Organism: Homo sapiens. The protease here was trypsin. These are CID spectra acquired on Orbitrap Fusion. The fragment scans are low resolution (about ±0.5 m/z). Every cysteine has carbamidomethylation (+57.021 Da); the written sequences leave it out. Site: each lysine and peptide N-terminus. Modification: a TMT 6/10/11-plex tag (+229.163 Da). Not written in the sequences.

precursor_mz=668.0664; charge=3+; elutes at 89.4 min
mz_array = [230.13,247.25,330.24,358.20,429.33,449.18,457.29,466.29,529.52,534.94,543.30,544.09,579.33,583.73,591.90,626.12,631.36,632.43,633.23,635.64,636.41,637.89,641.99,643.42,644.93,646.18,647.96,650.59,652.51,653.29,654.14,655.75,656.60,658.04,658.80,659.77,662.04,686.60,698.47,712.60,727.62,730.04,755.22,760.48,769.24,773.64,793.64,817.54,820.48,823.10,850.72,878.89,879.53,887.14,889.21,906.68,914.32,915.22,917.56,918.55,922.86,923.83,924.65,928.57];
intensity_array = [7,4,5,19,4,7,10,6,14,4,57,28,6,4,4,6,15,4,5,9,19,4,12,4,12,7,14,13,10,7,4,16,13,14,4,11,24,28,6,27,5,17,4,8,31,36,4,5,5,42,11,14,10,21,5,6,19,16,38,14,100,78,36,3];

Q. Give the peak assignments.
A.
mz,ion
330.24,a1
358.20,b1
429.33,a2
449.18,y4-NH3
457.29,b2
466.29,y4
543.30,b6++
579.33,y5
591.90,b7++
631.36,b4
632.43,b4 iso1
637.89,y9++
655.75,b8++
686.60,y10++
712.60,b9++
730.04,y11++
769.24,b10++
773.64,y12++
820.48,y7
823.10,y13++
850.72,b11++
878.89,b12++
917.56,y8
918.55,y8 iso1

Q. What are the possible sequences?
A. QVSSPKPQIIYGAR
Reliability: 0.99

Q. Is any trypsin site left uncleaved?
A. The peptide contains none.

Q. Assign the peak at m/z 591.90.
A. At m/z 591.90 the ion is b7++, which denotes the first 7 residues (QVSSPKP), charge 2+.

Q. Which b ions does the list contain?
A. b1, b2, b4, b6, b7, b8, b9, b10, b11 and b12.